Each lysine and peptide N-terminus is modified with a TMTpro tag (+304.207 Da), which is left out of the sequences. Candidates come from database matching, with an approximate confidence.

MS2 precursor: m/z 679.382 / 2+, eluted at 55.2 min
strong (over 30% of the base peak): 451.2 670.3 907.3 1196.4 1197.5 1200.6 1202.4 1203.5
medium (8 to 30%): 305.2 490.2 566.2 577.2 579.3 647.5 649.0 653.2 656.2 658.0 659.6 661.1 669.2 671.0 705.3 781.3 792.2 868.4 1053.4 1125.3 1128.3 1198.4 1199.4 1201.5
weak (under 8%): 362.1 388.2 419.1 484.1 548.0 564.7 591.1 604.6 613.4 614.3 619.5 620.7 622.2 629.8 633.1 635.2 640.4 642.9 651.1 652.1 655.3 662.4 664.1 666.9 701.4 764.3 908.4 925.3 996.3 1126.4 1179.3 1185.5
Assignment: GGASQSDK, 99%
Modifications: only the fixed ones
Formula: C44[13C]14H98N12[15N]4O20
Calculated mass: 1356.7494 Da
Intensity explained: 37%
Source protein: Solute carrier family 2, facilitated glucose transporter member 1 (SLC2A1, P11166)
Residues: 470-477
Taxon: Homo sapiens
Termini: one end was not made by the enzyme
Matched peaks: 362.1 b1+ | 419.1 b2+ | 451.2 y1+ | 490.2 b3+ | 566.2 y2+ | 577.2 b4+ | 635.2 y3-H2O+ | 653.2 y3+ | 670.3 parent-H2O++ | 705.3 b5+ | 781.3 y4+ | 792.2 b6+ | 868.4 y5+ | 907.3 b7+ | 908.4 b7+ isotope | 996.3 y7+

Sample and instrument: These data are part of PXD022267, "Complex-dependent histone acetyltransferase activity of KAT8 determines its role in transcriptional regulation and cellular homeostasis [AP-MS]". The sample material stems from Homo sapiens. The study examines how the acetyltransferase KAT8 acts within the NSL and MSL complexes in human cells. For this interactome part, FLAG-tagged NSL complex members (KANSL2, KANSL3, KAT8) were immunoprecipitated from THP-1 cells and compared with parental THP-1 cells, four replicates each, multiplexed with TMTpro. Digestion: trypsin. Precursors were fragmented using CID; instrument: Orbitrap Fusion Lumos. Low-resolution MS/MS; allow 0.5 m/z on fragment masses.